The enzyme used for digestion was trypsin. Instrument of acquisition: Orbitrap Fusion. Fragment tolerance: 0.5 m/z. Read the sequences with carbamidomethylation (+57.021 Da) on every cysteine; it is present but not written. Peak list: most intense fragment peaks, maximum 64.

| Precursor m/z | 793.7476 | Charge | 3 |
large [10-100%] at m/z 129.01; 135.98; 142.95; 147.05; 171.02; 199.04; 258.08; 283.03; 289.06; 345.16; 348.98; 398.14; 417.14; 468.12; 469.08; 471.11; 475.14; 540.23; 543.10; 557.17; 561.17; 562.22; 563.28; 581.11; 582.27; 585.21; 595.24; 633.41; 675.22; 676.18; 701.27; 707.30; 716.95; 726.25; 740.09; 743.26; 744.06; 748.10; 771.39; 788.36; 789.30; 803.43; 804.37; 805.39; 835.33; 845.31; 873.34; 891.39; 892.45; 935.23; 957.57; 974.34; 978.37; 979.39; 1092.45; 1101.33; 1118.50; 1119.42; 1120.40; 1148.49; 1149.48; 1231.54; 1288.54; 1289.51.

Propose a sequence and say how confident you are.
KVVCMGLGESGIGISSEISSVAAK
Estimated confidence: 0.99

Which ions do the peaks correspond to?
y1-H2O+ = 129.01 | y1+ = 147.05 | y3+ = 289.06 | y5+ = 475.14 | y6+ = 562.22 | y6+ isotope = 563.28 | b6+ or y7+ = 675.22 | b14++ = 701.27 | b7-NH3+ = 771.39 | b7+ or b16++ = 788.36 | y8+ = 804.37 | y8+ isotope = 805.39 | b8+ = 845.31 | y9-H2O+ = 873.34 | y9+ = 891.39 | y9+ isotope = 892.45 | b9+ = 974.34 | y10+ = 978.37 | b11-NH3+ = 1101.33 | b11+ = 1118.50 | y12+ = 1148.49 | y12+ isotope = 1149.48 | b12+ = 1231.54 | b13+ = 1288.54